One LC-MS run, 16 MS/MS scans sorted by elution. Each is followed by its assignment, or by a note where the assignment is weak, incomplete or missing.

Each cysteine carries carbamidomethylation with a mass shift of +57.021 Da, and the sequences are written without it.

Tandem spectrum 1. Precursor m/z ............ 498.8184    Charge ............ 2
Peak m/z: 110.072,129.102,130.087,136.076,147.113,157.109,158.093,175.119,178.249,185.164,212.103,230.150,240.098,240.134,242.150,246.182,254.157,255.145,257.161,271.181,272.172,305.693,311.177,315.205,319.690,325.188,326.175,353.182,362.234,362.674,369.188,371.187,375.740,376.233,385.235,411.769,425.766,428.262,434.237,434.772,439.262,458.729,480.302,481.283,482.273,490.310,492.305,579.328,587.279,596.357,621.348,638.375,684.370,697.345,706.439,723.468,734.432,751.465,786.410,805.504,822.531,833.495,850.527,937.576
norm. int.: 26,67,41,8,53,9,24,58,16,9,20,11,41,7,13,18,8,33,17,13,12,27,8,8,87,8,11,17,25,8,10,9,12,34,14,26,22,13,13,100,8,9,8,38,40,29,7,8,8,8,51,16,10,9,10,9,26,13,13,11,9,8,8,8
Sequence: RRPVEIVK - uncertain
Precursor neutral mass: 995.622 Da
Assigned peaks:
147.113  y1
246.182  y2
638.375  b5
319.690  b5 2+
751.465  b6
376.233  b6 2+
850.527  b7
425.766  b7 2+
129.102  y1-H2O
130.087  y1-NH3
411.769  y7-H2O 2+
492.305  b4-NH3
621.348  b5-NH3
311.177  b5-NH3 2+
734.432  b6-NH3
833.495  b7-NH3
723.468  a6
822.531  a7
490.310  prec-NH3 2+
482.273  internal RPVE

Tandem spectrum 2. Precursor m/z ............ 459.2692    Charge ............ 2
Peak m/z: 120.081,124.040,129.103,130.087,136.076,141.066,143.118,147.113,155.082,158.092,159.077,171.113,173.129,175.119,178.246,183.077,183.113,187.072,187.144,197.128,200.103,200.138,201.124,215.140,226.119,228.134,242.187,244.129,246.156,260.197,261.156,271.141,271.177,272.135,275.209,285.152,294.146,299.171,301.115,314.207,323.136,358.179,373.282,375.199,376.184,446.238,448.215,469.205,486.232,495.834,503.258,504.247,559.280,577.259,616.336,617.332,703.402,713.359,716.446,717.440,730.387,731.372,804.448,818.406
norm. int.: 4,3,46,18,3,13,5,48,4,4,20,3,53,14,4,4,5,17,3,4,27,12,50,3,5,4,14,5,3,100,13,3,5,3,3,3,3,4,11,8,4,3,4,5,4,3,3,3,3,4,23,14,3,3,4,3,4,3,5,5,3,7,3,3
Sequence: LTALEDKK - outside chance
Precursor neutral mass: 916.524 Da
Assigned peaks:
147.113  y1
275.209  y2
703.402  y6
804.448  y7
215.140  b2
129.103  y1-H2O
130.087  y1-NH3
197.128  b2-H2O
187.144  a2
Likely interfering peptide: GENIGANNK, 2+, precursor 458.73. Ions: b2 187.072, y2 261.156, b3 301.115, y3 375.199, y4 446.238, y5 503.258, y7 730.387

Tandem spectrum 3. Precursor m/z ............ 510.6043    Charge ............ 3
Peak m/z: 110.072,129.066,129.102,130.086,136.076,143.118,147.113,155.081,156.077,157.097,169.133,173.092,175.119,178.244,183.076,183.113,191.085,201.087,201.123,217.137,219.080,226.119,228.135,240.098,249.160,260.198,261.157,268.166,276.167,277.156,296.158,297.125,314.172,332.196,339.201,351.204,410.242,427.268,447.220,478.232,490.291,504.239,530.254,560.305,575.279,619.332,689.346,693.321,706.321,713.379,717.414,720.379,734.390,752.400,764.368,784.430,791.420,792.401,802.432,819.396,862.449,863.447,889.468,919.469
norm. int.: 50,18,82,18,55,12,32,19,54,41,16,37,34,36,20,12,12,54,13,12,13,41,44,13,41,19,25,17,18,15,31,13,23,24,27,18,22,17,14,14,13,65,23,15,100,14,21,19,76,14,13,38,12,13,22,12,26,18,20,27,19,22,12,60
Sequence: no reliable match
Precursor neutral mass: 1528.791 Da
Some peaks fit a peptide that may have been co-isolated: VGAATETELK, 2+, precursor 509.77. Ions: y1 147.113, b2 157.097, b3 228.135, y2 260.198, y4 490.291, y5 619.332, y6 720.379, y8 862.449, y9 919.469

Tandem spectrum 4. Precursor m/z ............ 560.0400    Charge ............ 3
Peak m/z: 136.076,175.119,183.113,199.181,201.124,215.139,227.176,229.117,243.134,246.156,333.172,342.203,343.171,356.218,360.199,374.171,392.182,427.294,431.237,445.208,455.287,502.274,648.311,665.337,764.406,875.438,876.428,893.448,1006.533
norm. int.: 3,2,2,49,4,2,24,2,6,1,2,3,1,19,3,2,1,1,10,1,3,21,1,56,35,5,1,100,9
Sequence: no confident match
Precursor neutral mass: 1677.098 Da
Some peaks fit a peptide that may have been co-isolated: IIEVYAANAR, 2+, precursor 560.31. Ions: y1 175.119, b2 227.176, y2 246.156, b3 356.218, y3 360.199, y4 431.237, b4 455.287, y5 502.274, y6 665.337, y7 764.406, y8 893.448, y9 1006.533

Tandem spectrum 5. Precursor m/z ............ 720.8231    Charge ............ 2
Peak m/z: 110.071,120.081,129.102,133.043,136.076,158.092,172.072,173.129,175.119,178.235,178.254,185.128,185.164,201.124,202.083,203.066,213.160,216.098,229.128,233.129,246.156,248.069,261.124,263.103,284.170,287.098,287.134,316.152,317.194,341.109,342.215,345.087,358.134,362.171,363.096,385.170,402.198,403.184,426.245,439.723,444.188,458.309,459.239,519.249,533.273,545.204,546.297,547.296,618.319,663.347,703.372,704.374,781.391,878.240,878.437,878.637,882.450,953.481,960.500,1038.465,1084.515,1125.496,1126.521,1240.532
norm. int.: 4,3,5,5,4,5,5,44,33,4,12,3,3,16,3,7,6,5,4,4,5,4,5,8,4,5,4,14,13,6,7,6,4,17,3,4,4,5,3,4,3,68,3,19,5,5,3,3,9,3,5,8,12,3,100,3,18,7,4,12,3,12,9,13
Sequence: no reliable match
Precursor neutral mass: 1439.632 Da

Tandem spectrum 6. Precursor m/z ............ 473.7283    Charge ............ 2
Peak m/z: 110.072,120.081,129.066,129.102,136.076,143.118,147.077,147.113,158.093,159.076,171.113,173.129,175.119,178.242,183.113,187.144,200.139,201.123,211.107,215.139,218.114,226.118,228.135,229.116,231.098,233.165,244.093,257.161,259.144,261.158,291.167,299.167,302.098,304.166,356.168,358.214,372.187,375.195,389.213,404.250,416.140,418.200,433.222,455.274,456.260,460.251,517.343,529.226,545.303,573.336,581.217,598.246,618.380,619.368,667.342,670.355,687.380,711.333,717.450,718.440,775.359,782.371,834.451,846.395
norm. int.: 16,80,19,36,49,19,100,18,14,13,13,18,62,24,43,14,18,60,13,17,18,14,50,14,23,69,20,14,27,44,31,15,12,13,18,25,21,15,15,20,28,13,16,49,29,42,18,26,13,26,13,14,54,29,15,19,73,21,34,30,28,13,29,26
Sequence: INEGDLSAGA - favoured
Precursor neutral mass: 945.442 Da
Assigned peaks:
147.077  y2
218.114  y3
228.135  b2
529.226  b5
129.066  y2-H2O
211.107  b2-NH3
711.333  b7-H2O
782.371  b8-H2O
200.139  a2
Likely interfering peptide: LFNLAQNK, 2+, precursor 474.27. Ions: y1 147.113, b2 261.158, y3 389.213, y4 460.251, y5 573.336, b6 687.380, y7 834.451

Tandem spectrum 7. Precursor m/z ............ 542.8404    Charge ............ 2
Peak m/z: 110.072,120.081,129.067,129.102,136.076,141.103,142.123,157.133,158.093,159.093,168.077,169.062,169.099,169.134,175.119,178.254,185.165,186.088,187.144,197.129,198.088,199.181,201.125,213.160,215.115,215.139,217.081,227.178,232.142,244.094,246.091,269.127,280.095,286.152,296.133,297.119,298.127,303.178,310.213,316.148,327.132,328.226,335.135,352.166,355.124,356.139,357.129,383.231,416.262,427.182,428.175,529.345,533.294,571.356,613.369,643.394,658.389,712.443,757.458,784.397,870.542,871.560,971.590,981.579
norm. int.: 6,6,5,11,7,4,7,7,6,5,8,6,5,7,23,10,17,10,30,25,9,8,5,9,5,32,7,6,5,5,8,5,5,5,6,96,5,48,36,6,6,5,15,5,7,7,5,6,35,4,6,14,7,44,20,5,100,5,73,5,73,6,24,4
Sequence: ITLVSPVVTR - secure
Intensity explained: 51%
Bonds covered: 6 of 9
Precursor neutral mass: 1083.666 Da
Assigned peaks:
175.119  y1
571.356  y5
658.389  y6
757.458  y7
870.542  y8
971.590  y9
215.139  b2
328.226  b3
158.093  y1-NH3
197.129  b2-H2O
310.213  b3-H2O
187.144  a2
185.165  internal LV-CO
201.125  internal VT
213.160  internal LV
383.231  internal VSPV

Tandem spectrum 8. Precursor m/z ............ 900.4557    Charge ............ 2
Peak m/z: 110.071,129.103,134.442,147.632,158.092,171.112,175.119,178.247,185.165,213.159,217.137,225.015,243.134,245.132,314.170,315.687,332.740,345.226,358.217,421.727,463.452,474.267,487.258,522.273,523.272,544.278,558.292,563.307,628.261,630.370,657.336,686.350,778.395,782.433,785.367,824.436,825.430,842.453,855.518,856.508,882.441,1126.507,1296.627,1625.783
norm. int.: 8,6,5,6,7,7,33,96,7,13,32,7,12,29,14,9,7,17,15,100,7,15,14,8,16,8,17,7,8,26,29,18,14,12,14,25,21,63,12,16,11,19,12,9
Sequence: MIIEAVGEDPDREGLR - secure
Intensity explained: 52%
Bonds covered: 9 of 15
Precursor neutral mass: 1798.897 Da
Assigned peaks:
175.119  y1
345.226  y3
474.267  y4
630.370  y5
842.453  y7
657.336  y12 2+
778.395  y14 2+
245.132  b2
358.217  b3
487.258  b4
558.292  b5
1625.783  b15
158.092  y1-NH3
824.436  y7-H2O
1126.507  y10-NH3
1296.627  y12-NH3
825.430  b8-H2O
217.137  a2
171.112  internal AV
243.134  internal IE
314.170  internal IEA

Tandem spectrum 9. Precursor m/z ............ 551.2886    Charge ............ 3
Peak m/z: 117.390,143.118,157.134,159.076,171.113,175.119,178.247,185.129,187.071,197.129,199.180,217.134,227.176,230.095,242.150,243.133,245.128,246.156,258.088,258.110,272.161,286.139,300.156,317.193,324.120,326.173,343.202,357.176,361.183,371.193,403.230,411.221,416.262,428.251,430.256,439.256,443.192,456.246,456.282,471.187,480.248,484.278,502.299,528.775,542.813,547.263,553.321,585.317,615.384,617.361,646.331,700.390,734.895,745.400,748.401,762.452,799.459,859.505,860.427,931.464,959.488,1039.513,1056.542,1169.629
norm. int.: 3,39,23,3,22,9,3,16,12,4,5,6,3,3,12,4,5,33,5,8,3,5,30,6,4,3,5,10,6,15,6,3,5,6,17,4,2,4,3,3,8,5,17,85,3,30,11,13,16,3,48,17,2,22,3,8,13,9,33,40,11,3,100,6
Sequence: no confident match
Precursor neutral mass: 1650.844 Da
Some peaks fit a peptide that may have been co-isolated: IAGELLPCVFHVAAR, 3+, precursor 551.64. Ions: y1 175.119, b2 185.129, b3 242.150, y2 246.156, y3 317.193, b4 371.193, y4 416.262, b5 484.278, y5 553.321, y6 700.390, y7 799.459, y8 959.488, y9 1056.542, y10 1169.629

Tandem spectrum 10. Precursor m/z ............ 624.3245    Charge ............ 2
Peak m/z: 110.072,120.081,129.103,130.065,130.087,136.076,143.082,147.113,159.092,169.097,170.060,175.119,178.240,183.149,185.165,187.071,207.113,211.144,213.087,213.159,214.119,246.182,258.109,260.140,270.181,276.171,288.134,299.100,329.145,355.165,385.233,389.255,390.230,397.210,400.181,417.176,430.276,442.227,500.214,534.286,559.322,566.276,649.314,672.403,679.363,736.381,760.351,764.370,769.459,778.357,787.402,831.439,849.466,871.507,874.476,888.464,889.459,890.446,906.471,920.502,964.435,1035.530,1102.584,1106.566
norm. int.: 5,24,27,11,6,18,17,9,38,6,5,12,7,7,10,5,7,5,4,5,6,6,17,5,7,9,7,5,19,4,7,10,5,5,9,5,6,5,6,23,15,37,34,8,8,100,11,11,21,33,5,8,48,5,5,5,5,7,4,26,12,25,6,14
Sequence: unidentified
Precursor neutral mass: 1246.634 Da
Some peaks fit a peptide that may have been co-isolated: FKLPNGFTWEDGSGSVK, 3+, precursor 623.64. Ions: y1 147.113, y2 246.182, b2 276.171, b3 389.255, y6 534.286, y7 649.314, y8 778.357, y9 964.435

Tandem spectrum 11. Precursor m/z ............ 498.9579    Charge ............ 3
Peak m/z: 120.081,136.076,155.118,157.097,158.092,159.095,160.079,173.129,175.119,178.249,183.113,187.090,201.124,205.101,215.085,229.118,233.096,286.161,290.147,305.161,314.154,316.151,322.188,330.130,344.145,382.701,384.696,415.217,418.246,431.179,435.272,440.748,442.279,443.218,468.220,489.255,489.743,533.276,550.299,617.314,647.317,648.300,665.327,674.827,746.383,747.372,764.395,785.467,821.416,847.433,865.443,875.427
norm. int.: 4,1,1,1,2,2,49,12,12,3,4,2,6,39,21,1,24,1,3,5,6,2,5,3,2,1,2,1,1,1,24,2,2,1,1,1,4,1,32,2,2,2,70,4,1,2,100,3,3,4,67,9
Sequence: VAVVGHFPFVPGLR - outside chance
Precursor neutral mass: 1493.852 Da
Assigned peaks:
175.119  y1
442.279  y4
785.467  y7
158.092  y1-NH3
120.081  imm(F)
Likely interfering peptide: MTVDDLFR, 2+, precursor 498.75. Ions: b2 233.096, y2 322.188, y3 435.272, y4 550.299, y5 665.327, y6 764.395, y7 865.443

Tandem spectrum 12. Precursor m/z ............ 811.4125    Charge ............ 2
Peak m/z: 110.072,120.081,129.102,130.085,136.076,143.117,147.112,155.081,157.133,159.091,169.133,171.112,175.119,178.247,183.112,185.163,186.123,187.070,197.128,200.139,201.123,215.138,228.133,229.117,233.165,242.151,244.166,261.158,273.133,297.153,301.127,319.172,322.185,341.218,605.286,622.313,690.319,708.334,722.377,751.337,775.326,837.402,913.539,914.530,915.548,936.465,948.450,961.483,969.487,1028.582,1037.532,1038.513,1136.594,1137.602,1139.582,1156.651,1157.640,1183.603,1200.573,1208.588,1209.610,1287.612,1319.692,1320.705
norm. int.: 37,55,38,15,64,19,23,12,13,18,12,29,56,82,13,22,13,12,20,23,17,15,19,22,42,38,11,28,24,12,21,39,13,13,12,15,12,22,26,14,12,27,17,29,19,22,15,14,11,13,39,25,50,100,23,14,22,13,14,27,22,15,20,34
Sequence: unknown
Precursor neutral mass: 1620.810 Da

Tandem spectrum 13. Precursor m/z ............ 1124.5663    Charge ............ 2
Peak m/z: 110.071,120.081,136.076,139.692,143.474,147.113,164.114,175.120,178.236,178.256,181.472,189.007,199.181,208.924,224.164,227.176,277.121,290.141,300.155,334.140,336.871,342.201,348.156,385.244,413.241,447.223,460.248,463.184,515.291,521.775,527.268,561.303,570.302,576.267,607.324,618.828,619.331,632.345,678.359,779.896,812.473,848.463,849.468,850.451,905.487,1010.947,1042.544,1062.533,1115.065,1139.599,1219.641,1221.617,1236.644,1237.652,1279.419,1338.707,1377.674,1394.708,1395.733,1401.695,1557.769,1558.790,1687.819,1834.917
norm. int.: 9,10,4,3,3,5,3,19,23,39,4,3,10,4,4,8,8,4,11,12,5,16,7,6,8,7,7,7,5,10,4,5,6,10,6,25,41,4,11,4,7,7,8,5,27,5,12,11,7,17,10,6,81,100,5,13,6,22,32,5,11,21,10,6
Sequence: unassigned
Precursor neutral mass: 2247.118 Da

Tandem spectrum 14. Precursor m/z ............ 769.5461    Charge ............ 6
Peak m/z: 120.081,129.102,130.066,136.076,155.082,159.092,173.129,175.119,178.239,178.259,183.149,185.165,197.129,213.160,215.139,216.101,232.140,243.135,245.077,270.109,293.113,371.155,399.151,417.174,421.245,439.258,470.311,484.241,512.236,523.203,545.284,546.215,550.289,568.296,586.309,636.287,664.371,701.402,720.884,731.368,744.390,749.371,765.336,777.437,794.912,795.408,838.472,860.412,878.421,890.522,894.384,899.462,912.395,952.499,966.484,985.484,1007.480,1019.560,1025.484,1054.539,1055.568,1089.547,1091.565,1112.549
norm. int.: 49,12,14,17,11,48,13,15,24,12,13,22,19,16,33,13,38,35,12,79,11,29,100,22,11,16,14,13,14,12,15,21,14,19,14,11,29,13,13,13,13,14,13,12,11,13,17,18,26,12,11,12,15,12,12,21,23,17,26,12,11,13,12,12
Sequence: no reliable match
Precursor neutral mass: 4611.233 Da

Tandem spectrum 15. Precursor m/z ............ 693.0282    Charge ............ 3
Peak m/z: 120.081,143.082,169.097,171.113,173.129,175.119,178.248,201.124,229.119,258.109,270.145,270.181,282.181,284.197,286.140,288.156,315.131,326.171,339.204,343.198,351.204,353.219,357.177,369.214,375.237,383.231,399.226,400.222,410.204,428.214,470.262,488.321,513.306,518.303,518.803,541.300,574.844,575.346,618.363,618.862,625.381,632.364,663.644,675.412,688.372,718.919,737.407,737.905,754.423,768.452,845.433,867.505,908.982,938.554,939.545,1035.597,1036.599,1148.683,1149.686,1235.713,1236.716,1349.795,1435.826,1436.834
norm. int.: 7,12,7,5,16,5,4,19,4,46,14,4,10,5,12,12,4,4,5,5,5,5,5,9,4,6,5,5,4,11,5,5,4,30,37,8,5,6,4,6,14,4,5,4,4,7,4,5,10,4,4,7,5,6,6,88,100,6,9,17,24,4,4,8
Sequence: FNGADVVIMAAAVADFRPGR - uncertain
Precursor neutral mass: 2076.063 Da
Assigned peaks:
175.119  y1
632.364  y5
737.407  y14 2+
120.081  imm(F)
737.905  y14 2+ isotope
Likely interfering peptide: AADLGLVSISLPALEHLVTR, 3+, precursor 692.40. Ions: b2 143.082, b3 258.109, y3 375.237, b5 428.214, y4 488.321, b6 541.300, y5 625.381, y6 754.423, y7 867.505, y9 1035.597, y10 1148.683, y11 1235.713, y13 1435.826

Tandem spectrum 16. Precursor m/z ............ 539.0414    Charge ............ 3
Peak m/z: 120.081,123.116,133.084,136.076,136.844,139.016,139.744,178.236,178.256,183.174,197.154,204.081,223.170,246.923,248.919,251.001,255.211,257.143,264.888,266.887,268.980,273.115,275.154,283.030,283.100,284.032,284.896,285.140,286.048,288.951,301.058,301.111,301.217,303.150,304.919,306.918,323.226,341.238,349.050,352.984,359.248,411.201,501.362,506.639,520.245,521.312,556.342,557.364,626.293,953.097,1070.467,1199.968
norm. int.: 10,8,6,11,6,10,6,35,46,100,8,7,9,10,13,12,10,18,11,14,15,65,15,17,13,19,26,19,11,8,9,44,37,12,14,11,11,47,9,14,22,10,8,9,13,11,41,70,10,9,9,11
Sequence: no confident match
Precursor neutral mass: 1614.102 Da

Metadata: Organism: Moorella thermoacetica ATCC 39073. The sample: strain: ATCC 39073. The proteins underwent trypsin digestion. The peptide ions were fragmented by HCD; the mass spectrometer was Orbitrap Fusion Lumos.